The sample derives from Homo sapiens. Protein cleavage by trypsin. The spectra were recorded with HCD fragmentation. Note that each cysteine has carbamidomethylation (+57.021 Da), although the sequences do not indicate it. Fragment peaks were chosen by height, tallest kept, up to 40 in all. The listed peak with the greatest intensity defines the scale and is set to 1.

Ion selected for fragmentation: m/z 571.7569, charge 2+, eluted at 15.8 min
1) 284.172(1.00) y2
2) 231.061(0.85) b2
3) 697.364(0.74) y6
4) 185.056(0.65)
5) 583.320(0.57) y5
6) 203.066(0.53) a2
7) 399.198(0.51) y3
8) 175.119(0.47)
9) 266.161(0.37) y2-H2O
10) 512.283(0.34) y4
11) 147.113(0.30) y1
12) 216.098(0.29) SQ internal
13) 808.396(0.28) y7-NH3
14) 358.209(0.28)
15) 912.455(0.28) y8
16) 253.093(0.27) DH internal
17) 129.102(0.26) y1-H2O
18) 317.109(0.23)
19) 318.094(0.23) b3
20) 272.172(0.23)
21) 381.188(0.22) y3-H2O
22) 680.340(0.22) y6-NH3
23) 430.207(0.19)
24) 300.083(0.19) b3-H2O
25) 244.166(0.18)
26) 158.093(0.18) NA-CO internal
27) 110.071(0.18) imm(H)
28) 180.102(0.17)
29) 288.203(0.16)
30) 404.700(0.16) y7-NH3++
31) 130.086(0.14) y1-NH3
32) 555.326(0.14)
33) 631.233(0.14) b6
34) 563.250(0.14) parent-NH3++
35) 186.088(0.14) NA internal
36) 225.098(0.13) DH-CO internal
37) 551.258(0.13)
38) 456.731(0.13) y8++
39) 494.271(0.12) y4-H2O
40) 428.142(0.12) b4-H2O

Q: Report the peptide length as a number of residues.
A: Length: 10 residues.

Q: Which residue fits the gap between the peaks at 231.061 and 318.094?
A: Delta = 87.033; match: serine (S) (residue mass 87.032).

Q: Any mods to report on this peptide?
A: The answer is no.

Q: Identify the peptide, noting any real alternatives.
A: {"DDSQNAIDHK": "99%"}

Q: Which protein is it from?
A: ATPase family AAA domain-containing protein 2 (ATAD2, Q6PL18), residues 1188 to 1197.

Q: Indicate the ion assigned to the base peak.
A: The ion at m/z 284.172 is y2, corresponding to the last 2 residues (HK), charge 1+.

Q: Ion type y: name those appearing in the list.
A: y1, y2, y3, y4, y5, y6 and y8.

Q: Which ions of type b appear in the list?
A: b2, b3 and b6.